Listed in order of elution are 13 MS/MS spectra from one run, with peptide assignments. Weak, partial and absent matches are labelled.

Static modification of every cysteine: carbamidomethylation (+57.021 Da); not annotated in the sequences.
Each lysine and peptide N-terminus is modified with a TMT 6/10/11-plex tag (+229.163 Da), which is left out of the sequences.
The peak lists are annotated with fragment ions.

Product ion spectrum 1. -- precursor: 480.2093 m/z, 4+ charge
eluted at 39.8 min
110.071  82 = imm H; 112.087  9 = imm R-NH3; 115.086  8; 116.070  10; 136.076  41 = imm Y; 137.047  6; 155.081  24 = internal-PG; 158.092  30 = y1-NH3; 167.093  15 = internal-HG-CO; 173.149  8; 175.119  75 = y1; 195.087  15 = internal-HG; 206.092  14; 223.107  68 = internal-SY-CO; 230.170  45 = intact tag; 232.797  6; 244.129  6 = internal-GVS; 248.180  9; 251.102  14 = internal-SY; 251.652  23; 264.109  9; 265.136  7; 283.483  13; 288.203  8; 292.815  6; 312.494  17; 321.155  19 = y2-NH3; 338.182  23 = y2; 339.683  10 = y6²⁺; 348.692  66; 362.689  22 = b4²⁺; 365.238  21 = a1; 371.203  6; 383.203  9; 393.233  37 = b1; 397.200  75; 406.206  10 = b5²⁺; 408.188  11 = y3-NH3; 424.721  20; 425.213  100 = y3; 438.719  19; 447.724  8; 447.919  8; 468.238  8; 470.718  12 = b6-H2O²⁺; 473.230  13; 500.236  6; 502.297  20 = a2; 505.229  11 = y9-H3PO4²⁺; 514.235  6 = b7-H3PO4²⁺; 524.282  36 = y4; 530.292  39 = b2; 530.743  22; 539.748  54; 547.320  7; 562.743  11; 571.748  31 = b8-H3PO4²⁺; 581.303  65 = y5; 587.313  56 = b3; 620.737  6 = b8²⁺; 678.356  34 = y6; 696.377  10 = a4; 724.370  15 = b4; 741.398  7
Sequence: YHGHSM(+15.99)S(+79.97)DPGVSYR - likely, 75% / YHGHS(+79.97)M(+15.99)SDPGVSYR - unlikely, 25%
Positional isomers that this scan does not fully resolve.

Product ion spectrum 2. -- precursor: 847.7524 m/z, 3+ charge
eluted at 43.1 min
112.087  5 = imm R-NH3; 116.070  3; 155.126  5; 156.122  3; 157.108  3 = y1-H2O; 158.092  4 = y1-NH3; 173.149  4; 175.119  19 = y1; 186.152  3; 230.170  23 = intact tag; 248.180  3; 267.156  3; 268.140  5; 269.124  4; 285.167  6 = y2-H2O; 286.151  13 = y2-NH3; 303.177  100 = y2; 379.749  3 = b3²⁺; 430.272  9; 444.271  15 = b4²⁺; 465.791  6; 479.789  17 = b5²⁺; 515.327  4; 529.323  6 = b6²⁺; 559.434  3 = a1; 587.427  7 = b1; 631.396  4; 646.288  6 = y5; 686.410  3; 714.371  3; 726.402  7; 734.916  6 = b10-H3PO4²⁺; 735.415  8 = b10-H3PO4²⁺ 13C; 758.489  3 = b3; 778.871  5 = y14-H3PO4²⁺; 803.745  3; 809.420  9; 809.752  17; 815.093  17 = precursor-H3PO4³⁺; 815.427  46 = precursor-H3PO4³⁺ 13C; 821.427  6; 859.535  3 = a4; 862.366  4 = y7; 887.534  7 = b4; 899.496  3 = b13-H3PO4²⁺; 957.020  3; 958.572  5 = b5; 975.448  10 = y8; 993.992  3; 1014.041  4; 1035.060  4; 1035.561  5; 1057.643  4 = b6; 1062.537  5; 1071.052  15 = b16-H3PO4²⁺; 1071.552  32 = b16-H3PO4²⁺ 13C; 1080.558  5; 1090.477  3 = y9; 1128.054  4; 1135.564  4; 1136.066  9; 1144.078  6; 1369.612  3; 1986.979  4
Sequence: KGNEAVAS(+79.97)RDLSENNDQR - confident, 99%
Modifications: phosphorylation on S8 | Calculated monoisotopic mass: 2540.2386 Da | Share of listed intensity explained: 71% | Protein match: Golgi membrane protein 1 (GOLM1, Q8NBJ4)

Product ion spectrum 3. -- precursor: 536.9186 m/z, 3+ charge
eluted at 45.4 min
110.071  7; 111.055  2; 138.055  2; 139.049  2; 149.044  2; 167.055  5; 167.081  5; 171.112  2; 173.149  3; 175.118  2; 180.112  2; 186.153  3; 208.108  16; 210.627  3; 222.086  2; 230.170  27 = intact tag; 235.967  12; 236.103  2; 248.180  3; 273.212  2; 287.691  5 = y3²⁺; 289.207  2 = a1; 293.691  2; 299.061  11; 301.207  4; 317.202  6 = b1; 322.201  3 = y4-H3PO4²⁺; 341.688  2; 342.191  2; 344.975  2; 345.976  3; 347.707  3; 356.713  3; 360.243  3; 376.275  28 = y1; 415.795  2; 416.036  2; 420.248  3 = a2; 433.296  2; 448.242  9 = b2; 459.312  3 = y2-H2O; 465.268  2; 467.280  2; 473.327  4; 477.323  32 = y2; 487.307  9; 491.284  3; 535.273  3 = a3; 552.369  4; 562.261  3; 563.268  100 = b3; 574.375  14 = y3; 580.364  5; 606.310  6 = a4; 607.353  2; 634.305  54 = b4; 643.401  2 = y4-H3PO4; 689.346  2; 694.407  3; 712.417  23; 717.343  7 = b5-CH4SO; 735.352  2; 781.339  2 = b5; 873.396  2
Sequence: SMDAM(+15.99)SS(+79.97)PTK - probable, 95%
Modifications: oxidation on M5 and phosphorylation on S7 | Calculated monoisotopic mass: 1607.7342 Da | Share of listed intensity explained: 63% | Protein match: Microtubule-actin cross-linking factor 1, isoforms 1/2/3/4/5 (MACF1, Q9UPN3)

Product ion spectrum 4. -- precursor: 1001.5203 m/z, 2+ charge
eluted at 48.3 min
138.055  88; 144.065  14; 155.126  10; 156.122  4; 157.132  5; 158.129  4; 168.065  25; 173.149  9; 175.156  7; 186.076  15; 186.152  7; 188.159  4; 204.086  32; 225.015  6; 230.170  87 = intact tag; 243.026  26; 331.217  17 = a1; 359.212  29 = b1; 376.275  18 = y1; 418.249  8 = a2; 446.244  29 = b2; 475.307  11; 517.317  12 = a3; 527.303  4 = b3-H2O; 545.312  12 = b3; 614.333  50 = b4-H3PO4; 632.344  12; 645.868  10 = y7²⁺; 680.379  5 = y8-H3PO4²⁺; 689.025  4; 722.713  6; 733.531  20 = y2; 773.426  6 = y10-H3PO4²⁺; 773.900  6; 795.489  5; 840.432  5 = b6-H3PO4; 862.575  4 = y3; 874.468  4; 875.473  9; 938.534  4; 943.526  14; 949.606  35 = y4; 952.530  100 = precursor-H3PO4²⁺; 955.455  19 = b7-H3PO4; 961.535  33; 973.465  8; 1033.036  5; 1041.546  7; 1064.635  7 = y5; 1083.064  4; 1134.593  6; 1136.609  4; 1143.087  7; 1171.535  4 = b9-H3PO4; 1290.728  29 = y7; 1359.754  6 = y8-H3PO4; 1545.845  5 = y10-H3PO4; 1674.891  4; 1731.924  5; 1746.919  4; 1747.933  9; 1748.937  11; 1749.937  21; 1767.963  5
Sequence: ESVS(+79.97)PEDSEKK - confident, 99%
Modifications: phosphorylation on S4 | Calculated monoisotopic mass: 2001.0276 Da | Share of listed intensity explained: 53% | Protein match: Replication factor C subunit 1 (RFC1, P35251)

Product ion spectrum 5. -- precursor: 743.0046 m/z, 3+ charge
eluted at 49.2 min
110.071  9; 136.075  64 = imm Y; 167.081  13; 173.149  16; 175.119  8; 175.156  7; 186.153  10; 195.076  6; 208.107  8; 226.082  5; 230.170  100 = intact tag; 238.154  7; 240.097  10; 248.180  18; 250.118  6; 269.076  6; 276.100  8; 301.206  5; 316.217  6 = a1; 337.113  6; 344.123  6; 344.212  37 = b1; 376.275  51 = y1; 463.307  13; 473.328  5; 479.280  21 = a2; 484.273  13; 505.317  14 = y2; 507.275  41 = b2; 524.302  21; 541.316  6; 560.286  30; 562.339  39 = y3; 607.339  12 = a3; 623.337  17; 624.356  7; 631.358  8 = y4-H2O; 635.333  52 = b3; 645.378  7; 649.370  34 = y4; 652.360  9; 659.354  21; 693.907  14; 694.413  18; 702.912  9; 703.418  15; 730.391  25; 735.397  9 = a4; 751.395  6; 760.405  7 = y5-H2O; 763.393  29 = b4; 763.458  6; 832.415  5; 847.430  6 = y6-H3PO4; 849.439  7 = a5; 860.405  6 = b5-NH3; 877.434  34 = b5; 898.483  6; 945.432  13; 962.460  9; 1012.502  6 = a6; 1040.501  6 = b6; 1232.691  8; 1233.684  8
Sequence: NYQQNYQNS(+79.97)ESGEK - probable, 85% / NYQQNY(+79.97)QNSESGEK - unlikely, 5% / NYQQNYQNSES(+79.97)GEK - unlikely, 5%
Positional isomers that this scan does not fully resolve.
Modifications: phosphorylation on S9 | Calculated monoisotopic mass: 2225.9996 Da | Share of listed intensity explained: 57% | Protein match: Y-box-binding protein 1 (YBX1, P67809)

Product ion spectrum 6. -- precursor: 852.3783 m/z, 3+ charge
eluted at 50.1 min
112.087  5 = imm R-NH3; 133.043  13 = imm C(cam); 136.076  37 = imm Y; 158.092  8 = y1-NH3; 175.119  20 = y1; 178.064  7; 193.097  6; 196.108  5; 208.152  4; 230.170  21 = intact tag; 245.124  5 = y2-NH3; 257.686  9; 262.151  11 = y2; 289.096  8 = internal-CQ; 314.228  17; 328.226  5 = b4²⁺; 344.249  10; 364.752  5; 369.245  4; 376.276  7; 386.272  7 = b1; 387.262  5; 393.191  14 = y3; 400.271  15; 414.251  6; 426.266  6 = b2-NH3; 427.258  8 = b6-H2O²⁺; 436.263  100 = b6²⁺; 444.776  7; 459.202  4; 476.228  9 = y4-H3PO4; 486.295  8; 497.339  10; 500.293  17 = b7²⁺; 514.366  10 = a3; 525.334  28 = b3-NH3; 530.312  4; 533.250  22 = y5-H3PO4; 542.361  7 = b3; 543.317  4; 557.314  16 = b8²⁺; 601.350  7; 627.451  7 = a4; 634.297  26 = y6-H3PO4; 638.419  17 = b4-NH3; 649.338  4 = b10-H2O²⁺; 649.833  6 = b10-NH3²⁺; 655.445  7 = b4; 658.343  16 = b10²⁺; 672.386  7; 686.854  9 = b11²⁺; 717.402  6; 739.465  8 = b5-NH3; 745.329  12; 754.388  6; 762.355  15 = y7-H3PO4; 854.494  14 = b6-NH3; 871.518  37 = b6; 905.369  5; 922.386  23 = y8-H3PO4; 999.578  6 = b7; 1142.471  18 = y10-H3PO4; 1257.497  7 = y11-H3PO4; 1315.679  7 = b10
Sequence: RGVITDQNSDGYCQTGT(+79.97)MSR - confident, 98%
Modifications: phosphorylation on T17 | Calculated monoisotopic mass: 2554.1144 Da | Share of listed intensity explained: 77% | Protein match: Desmoplakin (DSP, P15924)

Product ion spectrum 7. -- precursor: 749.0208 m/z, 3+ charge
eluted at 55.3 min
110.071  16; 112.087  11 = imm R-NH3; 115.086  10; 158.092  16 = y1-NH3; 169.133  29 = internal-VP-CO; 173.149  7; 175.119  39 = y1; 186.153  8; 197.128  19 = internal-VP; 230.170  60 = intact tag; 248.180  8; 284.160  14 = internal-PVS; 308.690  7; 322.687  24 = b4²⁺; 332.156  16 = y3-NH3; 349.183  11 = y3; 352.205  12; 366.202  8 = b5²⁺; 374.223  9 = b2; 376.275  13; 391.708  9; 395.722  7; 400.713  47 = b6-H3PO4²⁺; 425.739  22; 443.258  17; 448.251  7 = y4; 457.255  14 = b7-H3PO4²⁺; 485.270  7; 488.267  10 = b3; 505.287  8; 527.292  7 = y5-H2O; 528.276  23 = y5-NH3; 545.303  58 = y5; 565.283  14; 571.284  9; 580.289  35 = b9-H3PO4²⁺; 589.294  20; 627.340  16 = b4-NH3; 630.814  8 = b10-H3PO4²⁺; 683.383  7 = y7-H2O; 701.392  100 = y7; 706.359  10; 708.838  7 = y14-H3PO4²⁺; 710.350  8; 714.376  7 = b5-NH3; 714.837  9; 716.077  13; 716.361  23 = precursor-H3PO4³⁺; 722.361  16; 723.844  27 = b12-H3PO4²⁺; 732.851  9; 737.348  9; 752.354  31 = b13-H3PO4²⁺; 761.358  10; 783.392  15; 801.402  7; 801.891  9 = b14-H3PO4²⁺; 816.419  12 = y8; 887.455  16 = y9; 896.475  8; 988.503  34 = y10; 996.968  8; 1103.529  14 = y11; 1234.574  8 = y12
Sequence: GSNRSS(+79.97)LMDTADGVPVSSR - probable, 95%
Modifications: phosphorylation on S6 | Calculated monoisotopic mass: 2244.0409 Da | Share of listed intensity explained: 71% | Protein match: Disco-interacting protein 2 homolog B (DIP2B, Q9P265)

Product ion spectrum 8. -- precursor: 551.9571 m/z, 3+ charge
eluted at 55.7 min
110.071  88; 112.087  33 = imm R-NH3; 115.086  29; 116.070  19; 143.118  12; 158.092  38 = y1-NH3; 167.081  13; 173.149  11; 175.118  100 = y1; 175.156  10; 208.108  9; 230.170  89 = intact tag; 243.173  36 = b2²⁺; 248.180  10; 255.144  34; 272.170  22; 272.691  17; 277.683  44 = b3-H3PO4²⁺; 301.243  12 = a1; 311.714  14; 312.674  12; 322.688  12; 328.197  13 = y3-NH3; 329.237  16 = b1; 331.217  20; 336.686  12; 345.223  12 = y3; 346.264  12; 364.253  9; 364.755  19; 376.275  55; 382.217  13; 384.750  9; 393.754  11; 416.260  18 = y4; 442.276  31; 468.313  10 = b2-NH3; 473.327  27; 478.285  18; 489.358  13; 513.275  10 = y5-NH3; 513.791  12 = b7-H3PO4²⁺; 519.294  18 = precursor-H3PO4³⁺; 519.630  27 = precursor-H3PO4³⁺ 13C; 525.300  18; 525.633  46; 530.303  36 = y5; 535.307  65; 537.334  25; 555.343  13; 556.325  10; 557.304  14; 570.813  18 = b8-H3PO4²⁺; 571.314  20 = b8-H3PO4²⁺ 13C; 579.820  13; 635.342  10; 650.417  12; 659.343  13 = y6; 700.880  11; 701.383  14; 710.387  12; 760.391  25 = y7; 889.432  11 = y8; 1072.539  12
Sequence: VRS(+79.97)LETENAGLR - confident, 99%
Modifications: phosphorylation on S3 | Calculated monoisotopic mass: 1652.8450 Da | Share of listed intensity explained: 42% | Protein match: Prelamin-A/C (LMNA, P02545)

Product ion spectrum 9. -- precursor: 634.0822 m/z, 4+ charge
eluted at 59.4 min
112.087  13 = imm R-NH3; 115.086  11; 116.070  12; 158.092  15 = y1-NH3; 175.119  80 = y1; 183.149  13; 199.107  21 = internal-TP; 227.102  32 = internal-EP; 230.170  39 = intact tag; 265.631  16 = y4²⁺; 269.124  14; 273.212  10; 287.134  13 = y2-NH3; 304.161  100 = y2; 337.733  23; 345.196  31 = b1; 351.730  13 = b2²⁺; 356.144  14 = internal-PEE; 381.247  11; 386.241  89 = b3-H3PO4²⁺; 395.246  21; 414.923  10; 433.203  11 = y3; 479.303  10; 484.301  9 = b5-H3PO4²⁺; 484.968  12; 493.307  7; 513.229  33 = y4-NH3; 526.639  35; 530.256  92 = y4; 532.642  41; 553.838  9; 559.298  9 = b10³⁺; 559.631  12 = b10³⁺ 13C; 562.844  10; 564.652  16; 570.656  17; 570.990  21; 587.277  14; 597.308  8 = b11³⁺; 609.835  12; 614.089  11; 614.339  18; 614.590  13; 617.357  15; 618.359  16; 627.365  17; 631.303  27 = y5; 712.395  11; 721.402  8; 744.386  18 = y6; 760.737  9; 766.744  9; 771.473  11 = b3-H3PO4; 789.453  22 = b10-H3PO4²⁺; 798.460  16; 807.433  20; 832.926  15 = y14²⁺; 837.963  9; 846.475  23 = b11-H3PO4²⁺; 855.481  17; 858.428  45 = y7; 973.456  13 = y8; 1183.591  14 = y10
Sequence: DKS(+79.97)PVREPIDNLTPEER - confident, 99%
Modifications: phosphorylation on S3 | Calculated monoisotopic mass: 2532.2991 Da | Share of listed intensity explained: 62% | Protein match: RNA-binding protein 39 (RBM39, Q14498)

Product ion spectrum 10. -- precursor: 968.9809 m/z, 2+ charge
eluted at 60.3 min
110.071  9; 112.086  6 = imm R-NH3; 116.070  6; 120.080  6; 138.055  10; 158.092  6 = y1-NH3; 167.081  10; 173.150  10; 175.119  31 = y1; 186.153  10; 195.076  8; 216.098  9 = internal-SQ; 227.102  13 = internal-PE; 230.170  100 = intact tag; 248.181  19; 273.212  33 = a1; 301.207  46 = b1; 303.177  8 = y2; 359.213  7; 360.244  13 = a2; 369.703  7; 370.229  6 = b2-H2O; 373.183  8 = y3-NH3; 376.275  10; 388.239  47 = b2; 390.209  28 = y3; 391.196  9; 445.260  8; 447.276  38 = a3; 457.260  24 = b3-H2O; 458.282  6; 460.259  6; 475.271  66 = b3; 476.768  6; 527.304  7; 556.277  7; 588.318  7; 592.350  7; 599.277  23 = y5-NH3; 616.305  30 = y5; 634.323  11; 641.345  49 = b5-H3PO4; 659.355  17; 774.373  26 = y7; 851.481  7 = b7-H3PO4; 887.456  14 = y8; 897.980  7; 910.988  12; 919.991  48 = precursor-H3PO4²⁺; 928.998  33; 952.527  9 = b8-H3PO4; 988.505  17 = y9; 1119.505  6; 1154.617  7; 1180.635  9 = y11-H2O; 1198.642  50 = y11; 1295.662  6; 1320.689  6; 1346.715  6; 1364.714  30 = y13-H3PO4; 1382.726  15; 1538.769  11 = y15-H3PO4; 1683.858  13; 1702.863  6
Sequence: ASSPS(+79.97)PLTIGTPESQR - probable, 95%
Modifications: phosphorylation on S5 | Calculated monoisotopic mass: 1935.9506 Da | Share of listed intensity explained: 71% | Protein match: mRNA-decapping enzyme 1A (DCP1A, Q9NPI6)

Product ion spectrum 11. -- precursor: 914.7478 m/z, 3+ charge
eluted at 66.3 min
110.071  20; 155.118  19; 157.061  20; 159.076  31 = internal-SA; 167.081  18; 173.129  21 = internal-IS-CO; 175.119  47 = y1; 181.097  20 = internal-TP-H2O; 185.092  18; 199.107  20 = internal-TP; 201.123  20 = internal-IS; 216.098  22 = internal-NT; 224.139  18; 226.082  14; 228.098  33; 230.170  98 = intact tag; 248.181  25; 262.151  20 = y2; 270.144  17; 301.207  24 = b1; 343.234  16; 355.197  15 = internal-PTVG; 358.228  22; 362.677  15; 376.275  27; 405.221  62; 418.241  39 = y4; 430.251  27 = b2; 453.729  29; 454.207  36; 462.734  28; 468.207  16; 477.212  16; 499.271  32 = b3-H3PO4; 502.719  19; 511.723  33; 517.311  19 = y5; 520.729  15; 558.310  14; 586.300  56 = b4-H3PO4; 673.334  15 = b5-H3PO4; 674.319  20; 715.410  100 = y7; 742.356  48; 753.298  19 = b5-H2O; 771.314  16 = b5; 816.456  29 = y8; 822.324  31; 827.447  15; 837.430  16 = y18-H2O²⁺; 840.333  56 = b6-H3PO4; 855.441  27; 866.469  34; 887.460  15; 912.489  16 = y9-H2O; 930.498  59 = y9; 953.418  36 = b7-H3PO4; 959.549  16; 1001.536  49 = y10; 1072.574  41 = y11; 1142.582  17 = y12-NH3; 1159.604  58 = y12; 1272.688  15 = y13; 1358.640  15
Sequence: AES(+79.97)SSS(+79.97)ISSSASLSAANTPTVGVSR - likely, 80% / AESS(+79.97)SS(+79.97)ISSSASLSAANTPTVGVSR - unlikely, 5%
Positional isomers that this scan does not fully resolve.
Protein match: F-BAR domain only protein 2 (FCHO2, Q0JRZ9)

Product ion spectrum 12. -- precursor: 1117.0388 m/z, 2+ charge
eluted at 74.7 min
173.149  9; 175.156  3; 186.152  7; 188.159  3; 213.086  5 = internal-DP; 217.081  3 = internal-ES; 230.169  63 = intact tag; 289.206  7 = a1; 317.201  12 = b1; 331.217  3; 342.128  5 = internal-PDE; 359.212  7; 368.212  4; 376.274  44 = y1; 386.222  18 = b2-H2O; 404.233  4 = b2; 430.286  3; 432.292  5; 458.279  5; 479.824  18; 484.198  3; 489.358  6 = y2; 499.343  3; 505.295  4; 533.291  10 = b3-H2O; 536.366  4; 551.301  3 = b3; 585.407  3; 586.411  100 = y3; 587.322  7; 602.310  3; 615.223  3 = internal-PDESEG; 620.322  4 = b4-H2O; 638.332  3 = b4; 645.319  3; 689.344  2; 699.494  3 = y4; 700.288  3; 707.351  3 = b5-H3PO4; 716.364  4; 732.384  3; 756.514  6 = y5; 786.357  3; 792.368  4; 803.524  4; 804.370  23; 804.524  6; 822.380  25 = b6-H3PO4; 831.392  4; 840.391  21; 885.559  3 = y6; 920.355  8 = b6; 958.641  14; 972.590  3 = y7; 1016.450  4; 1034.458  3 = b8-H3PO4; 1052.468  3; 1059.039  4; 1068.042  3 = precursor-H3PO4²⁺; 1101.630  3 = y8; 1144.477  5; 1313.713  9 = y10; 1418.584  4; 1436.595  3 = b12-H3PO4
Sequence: SSFSS(+79.97)DPDESEGIPLK - probable, 90% / SSFS(+79.97)SDPDESEGIPLK - unlikely, 5%
Positional isomers that this scan does not fully resolve.
Modifications: phosphorylation on S5 | Calculated monoisotopic mass: 2232.0605 Da | Share of listed intensity explained: 64% | Protein match: Isoform Short of Proliferation marker protein Ki-67 (MKI67, P46013-2)

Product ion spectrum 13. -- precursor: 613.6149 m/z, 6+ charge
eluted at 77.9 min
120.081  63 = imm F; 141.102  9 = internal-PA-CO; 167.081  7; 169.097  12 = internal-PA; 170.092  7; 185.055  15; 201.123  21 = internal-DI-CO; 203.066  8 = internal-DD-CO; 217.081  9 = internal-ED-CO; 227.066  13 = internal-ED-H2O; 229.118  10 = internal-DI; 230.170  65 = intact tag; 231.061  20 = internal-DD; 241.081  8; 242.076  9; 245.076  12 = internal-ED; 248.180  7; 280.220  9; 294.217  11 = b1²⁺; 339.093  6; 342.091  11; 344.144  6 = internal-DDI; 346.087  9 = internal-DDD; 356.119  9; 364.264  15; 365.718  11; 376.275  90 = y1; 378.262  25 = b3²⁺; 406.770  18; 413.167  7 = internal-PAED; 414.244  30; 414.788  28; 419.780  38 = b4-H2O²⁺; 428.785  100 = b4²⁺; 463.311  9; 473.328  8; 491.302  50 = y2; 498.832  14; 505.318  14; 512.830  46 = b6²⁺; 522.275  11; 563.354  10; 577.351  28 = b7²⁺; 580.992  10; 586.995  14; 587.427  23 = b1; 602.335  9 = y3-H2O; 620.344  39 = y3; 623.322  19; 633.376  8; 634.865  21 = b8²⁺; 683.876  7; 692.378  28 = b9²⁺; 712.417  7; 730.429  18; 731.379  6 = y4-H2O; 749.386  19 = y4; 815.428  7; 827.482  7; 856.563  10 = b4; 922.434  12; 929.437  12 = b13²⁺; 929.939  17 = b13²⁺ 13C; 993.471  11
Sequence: KPATPAEDDEDDDIDLFGS(+79.97)DNEEEDK - probable, 90%
Modifications: phosphorylation on S19 | Calculated monoisotopic mass: 3675.6445 Da | Share of listed intensity explained: 69% | Protein match: Elongation factor 1-delta (EEF1D, P29692)

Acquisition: Origin (species): Homo sapiens. Sample details: strain: HuCCT1; material: biliary tract cancer cells; extract: IMAC phosphopeptide enrichment. Enzyme used for proteolysis: trypsin. The spectra were recorded on Q Exactive.